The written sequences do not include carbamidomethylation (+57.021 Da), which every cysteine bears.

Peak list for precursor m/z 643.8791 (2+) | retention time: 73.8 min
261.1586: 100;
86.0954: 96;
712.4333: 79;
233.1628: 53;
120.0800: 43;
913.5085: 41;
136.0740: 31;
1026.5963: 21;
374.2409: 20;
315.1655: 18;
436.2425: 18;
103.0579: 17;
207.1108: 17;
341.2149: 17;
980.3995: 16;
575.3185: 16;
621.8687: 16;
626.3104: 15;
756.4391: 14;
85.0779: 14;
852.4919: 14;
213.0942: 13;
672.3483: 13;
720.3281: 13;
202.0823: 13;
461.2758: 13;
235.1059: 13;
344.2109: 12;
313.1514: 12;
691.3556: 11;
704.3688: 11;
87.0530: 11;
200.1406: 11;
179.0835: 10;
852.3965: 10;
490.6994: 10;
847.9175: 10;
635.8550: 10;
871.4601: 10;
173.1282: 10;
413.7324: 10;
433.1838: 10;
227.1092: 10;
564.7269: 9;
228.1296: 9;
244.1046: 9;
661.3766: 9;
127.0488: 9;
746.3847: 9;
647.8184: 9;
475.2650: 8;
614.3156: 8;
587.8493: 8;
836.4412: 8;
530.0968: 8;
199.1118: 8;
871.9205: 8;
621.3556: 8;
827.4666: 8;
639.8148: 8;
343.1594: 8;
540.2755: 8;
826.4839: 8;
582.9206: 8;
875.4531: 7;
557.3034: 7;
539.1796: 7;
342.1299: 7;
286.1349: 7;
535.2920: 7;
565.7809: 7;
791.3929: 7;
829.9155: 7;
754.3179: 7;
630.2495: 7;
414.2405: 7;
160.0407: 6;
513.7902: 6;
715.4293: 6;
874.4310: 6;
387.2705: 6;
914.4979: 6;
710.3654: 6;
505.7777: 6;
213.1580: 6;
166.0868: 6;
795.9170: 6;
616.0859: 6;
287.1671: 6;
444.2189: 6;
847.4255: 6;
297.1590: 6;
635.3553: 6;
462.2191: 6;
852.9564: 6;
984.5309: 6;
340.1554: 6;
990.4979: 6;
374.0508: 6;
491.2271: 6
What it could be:
* LFISNPDLVLR (95%)
Chemical formula: C60H99N15O16; Theoretical neutral mass: 1285.7394 Da; Bond coverage: 5 of 10; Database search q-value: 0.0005
Identified fragments:
  86.0954 immonium L/I
  120.0800 immonium F
  233.1628 a2+
  261.1586 b2+
  315.1655 internal-ISN
  374.2409 b3+
  387.2705 y3+
  461.2758 b4+
  557.3034 b5-H2O+
  575.3185 b5+
  635.3553 parent-NH3++
  712.4333 y6+
  826.4839 y7+
  913.5085 y8+
  1026.5963 y9+

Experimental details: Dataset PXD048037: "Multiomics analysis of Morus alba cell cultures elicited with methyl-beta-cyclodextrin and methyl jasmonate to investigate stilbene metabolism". organism=Morus alba. Recorded for this sample: material: suspension culture cells; extract: total protein, phenol extraction, tryptic digest; treatment: control (unelicited); time: 72 h. The enzyme used for digestion was trypsin. The instrument was 6550 iFunnel Q-TOF LC/MS, and the fragmentation method was CID.